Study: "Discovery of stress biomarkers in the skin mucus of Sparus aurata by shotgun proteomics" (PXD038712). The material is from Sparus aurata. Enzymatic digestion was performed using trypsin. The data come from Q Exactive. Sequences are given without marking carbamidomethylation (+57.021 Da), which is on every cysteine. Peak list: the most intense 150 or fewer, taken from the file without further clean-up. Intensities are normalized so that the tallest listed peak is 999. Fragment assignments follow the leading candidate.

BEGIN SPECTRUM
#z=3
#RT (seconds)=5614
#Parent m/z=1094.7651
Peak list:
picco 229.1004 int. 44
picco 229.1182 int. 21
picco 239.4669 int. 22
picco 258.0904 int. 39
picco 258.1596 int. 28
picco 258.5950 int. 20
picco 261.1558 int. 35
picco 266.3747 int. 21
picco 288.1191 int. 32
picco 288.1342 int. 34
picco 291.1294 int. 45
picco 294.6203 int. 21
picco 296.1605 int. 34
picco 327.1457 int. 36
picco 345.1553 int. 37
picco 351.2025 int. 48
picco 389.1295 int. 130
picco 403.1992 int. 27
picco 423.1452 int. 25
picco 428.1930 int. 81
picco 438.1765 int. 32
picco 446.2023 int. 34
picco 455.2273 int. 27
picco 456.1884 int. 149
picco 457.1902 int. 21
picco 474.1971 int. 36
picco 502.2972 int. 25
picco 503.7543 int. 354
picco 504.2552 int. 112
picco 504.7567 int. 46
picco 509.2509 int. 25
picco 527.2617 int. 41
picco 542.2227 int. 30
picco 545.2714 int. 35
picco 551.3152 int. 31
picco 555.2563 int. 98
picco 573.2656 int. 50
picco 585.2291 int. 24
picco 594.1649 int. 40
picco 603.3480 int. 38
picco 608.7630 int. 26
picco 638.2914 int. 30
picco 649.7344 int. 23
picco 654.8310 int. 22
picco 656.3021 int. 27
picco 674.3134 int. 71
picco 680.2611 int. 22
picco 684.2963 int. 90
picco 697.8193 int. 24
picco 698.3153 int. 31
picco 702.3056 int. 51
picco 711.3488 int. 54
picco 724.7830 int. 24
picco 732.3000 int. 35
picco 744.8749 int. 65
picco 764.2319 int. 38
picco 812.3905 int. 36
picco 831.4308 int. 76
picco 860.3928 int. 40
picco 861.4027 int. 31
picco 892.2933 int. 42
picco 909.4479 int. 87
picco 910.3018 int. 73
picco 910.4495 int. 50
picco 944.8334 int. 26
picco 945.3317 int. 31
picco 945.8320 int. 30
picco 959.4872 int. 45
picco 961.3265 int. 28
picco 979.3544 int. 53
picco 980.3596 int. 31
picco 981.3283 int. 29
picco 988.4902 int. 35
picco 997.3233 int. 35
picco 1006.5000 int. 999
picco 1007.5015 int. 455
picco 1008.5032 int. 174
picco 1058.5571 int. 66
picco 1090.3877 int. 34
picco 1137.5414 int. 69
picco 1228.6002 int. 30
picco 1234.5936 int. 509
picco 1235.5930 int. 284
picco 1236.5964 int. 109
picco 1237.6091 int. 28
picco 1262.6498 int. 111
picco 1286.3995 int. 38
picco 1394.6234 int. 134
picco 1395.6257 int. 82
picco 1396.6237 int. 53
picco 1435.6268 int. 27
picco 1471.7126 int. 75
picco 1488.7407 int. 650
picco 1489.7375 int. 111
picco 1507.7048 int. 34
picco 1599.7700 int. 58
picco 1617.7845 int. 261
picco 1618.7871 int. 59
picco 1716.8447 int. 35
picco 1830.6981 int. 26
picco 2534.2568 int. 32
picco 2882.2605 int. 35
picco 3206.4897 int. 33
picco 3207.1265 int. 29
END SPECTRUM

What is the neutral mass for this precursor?
The neutral mass is 3281.273 Da, from (m/z − 1.00728) × 3.

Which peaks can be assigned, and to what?
- 1006.5000: y9
- 1234.5936: y11
- 1007.5015: y9 13C
- 503.7543: y9++
- 1235.5930: y11 13C
- 1008.5032: y9 13C2
- 456.1884: internal PPTC
- 1394.6234: y12
- 389.1295: internal CPM
- 504.2552: y9++ 13C
- 1236.5964: y11 13C2
- 909.4479: y8
- 1395.6257: y12 13C
- 910.3018: b8
- 1137.5414: y10
- 711.3488: y6
- 1396.6237: y12 13C2
- 910.4495: y8 13C
- 351.2025: y3
- 504.7567: y9++ 13C2
- 229.1004: internal PM
- 892.2933: b8-H2O
- 594.1649: b5
- 258.0904: internal CP
- 1286.3995: b11
- 764.2319: b7-H2O
- 812.3905: y7
- 988.4902: y9-H2O
- 1507.7048: y13
- 296.1605: internal PPT
- 698.3153: y12++ 13C
- 551.3152: y5
- 1237.6091: y11 13C3
- 656.3021: internal PPTCSL
- 455.2273: y8++
- 697.8193: y12++
- 457.1902: internal PPTC 13C

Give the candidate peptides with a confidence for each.
TDGCCSTQSCECNTNLCPMPPTCSLGFK
Conf.: very high
Probable co-eluting peptide: EGTWVEPEGFVQNNTQLNK, charge 2, m/z 1095.53; its peaks: y2 261.1558, b3 288.1191, b4 474.1971, y4 502.2972, b5 573.2656, y5 603.3480, b6 702.3056, y7 831.4308, y8 959.4872, y9 1058.5571, y11 1262.6498, y13 1488.7407, y14 1617.7845, y15 1716.8447